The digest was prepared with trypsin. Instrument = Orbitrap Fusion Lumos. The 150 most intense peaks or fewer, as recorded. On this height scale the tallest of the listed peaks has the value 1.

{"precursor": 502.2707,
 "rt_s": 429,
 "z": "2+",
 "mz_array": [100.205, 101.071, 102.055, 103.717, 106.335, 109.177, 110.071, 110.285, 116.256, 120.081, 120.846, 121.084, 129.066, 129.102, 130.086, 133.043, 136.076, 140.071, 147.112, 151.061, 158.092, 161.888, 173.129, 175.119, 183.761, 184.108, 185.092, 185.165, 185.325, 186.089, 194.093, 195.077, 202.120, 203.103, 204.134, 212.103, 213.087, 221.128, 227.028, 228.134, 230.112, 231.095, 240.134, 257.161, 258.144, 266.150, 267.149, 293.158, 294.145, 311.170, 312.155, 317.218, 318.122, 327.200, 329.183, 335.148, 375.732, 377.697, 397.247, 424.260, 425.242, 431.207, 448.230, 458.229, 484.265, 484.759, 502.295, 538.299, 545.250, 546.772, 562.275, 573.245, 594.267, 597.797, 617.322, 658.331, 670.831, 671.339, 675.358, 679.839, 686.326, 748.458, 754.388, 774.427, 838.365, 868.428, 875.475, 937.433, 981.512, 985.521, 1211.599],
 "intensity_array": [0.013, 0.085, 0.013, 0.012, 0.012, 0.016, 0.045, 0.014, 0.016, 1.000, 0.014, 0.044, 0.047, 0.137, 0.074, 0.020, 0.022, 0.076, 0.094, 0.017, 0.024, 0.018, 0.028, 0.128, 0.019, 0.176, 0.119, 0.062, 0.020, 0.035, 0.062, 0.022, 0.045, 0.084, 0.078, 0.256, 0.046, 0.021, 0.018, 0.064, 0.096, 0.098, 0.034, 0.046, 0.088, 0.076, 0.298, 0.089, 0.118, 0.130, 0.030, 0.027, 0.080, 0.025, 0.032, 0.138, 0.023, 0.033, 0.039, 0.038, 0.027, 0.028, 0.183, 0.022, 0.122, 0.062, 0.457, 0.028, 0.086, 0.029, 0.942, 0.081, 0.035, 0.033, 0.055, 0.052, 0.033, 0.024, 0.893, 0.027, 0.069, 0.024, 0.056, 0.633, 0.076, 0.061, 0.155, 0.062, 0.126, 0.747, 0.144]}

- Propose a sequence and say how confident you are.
  QTVINIC(cam)R
How sure: 0.99

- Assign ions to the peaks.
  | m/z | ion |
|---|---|
| 562.275 | y4 |
| 675.358 | y5 |
| 774.427 | y6 |
| 212.103 | b2-H2O |
| 448.230 | y3 |
| 875.475 | y7 |
| 335.148 | y2 |
| 311.170 | b3-H2O |
| 175.119 | y1 |
| 230.112 | b2 |
| 545.250 | y4-NH3 |
| 101.071 | a1 |
| 318.122 | y2-NH3 |
| 228.134 | internal IN |
| 658.331 | y5-NH3 |
| 213.087 | b2-NH3 |
| 202.120 | a2 |
| 329.183 | b3 |
| 312.155 | b3-NH3 |
| 431.207 | y3-NH3 |
| 538.299 | b5-H2O |
| 425.242 | b4-NH3 |
| 327.200 | internal VIN |
| 158.092 | y1-NH3 |
| 133.043 | imm C(cam) |

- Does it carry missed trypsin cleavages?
  None were missed.

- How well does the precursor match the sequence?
  The error is -1.2 ppm relative to the theoretical m/z of 502.2713.

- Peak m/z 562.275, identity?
  At m/z 562.275: y4, corresponding to the last 4 residues (NICR), charge 1+.